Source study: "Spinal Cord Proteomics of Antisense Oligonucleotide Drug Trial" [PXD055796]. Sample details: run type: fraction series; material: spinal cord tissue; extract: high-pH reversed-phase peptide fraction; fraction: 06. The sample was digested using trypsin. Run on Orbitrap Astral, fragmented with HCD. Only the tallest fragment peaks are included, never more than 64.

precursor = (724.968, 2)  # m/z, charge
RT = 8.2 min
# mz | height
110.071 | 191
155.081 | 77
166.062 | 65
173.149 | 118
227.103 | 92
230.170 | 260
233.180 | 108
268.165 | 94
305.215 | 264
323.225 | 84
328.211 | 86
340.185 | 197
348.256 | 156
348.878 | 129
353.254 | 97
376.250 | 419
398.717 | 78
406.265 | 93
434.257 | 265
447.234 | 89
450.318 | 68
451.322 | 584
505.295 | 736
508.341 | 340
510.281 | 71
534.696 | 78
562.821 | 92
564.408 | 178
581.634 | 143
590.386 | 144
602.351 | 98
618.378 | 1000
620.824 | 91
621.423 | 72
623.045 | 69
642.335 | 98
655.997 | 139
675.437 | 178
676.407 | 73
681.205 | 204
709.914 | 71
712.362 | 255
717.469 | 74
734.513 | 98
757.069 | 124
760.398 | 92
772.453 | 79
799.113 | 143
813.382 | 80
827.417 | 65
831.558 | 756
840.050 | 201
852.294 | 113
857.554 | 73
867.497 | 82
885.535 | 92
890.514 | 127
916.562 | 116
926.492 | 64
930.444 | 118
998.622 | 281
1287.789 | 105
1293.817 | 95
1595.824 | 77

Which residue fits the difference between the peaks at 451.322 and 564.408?
That is a gap of 113.086, so it matches leucine or isoleucine (L/I) (residue mass 113.084).

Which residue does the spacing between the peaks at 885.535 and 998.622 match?
Observed difference: 113.087. Matching residue: leucine or isoleucine (L/I). Residue mass: 113.084.

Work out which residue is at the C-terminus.
Lysine (K).

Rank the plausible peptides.
(+304.21)-EALPGIIK(+304.21), 0.99

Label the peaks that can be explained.
int(PG) 155.081, int(LPG) 268.165, intact tag 305.215, a1 406.265, b1 434.257, y1 451.322, b2 505.295, y7(2+) 508.341, y2 564.408, a3 590.386, b3 618.378, y4 734.513, b5 772.453, y5 831.558, b6 885.535, b7 998.622

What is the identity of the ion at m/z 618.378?
The peak at m/z 618.378 belongs to b3, i.e. the first 3 residues (EAL), charge 1+.

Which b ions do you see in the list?
b1, b2, b3, b5, b6 and b7.

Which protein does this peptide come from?
Polypeptide N-acetylgalactosaminyltransferase 16 (GALNT16, Q8N428), residues 429 to 436.

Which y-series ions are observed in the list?
y1, y2, y4, y5 and y7.